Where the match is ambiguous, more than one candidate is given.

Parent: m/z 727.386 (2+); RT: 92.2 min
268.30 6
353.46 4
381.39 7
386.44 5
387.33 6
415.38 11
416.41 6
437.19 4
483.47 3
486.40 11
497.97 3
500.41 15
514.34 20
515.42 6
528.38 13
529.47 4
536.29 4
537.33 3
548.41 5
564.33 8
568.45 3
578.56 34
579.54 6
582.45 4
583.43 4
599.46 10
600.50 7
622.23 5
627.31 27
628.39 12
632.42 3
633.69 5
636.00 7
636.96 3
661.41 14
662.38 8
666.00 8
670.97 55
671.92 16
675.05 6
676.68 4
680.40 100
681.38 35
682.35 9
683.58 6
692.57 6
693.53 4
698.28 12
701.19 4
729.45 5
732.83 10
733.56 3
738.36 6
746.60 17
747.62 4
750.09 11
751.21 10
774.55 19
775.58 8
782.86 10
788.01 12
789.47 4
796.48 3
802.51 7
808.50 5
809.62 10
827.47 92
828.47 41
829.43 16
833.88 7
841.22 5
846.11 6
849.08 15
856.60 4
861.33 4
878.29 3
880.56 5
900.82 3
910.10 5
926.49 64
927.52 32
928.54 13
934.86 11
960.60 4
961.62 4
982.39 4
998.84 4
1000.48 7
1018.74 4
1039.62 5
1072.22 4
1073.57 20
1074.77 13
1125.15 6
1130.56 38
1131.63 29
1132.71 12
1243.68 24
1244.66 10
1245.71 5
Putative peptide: LPLGFVFPFSC(pam)R - 70%
Fragment matches:
- 381.39: b4
- 500.41: a5
- 528.38: b5
- 529.47: b5 iso1
- 583.43: y4
- 599.46: a6
- 627.31: b6
- 628.39: b6 iso1
- 670.97: y11^2+
- 680.40: y5
- 681.38: y5 iso1
- 774.55: b7
- 775.58: b7 iso1
- 827.47: y6
- 828.47: y6 iso1
- 926.49: y7
- 927.52: y7 iso1
- 1018.74: b9
- 1073.57: y8
- 1074.77: y8 iso1
- 1130.56: y9
- 1131.63: y9 iso1
- 1243.68: y10
- 1244.66: y10 iso1

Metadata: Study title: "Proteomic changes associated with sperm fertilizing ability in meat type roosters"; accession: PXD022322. The sample was prepared from Gallus gallus. Sample details: material: spermatozoa. The proteins were cleaved with trypsin. Measurements were performed with LTQ Orbitrap Velos as the instrument. Fragment m/z values are accurate only to about 0.5.